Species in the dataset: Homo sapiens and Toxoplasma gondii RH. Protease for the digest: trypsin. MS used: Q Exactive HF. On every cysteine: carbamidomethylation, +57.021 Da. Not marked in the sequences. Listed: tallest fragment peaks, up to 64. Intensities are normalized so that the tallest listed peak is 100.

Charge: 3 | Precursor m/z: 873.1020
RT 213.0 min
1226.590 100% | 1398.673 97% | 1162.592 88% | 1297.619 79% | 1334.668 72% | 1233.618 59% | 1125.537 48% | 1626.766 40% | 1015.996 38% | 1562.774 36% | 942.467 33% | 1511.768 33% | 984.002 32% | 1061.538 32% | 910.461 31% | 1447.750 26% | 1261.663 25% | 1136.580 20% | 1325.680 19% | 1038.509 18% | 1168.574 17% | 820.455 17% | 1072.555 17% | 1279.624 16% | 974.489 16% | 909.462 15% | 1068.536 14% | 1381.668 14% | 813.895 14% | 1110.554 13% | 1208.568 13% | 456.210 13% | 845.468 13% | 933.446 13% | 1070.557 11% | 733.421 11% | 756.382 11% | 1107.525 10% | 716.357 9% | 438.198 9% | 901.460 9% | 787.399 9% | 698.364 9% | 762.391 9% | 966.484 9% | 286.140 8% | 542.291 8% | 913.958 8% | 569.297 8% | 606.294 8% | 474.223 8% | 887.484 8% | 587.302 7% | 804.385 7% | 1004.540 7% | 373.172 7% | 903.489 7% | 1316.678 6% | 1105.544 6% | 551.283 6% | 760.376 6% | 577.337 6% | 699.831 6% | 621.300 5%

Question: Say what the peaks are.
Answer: 1226.59 -> y10 | 1398.67 -> y12 | 1162.59 -> y10-CH4SO | 1297.62 -> y11 | 1334.67 -> y12-CH4SO | 1233.62 -> y11-CH4SO | 1125.54 -> y9 | 1626.77 -> y14 | 1016.00 -> y18++ | 942.47 -> y17++ | 1511.77 -> y13 | 984.00 -> y18-CH4SO++ | 1061.54 -> y9-CH4SO | 910.46 -> y17-CH4SO++ | 1447.75 -> y13-CH4SO | 1038.51 -> y8 | 1072.56 -> y19++ | 1279.62 -> y11-H2O | 909.46 -> y7 | 1381.67 -> y12-NH3 | 813.90 -> y14++ | 1208.57 -> y10-H2O | 456.21 -> b5-H2O | 845.47 -> y7-CH4SO | 933.45 -> y17-H2O++ | 756.38 -> y13++ | 1107.53 -> y9-H2O | 716.36 -> b7-H2O | 762.39 -> y6 | 286.14 -> b3 | 542.29 -> y5-CH4SO | 913.96 -> y16++ | 569.30 -> b6-H2O | 606.29 -> y5 | 474.22 -> b5 | 587.30 -> b6 | 373.17 -> b4 | 699.83 -> y12++

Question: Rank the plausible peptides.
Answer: LGDSTLFGTVDLTATSEFRPM[Oxidation]SQK (0.99)

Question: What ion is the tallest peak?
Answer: Peak at m/z 1226.590, assigned y10: the last 10 residues (TSEFRPMSQK), charge 1+.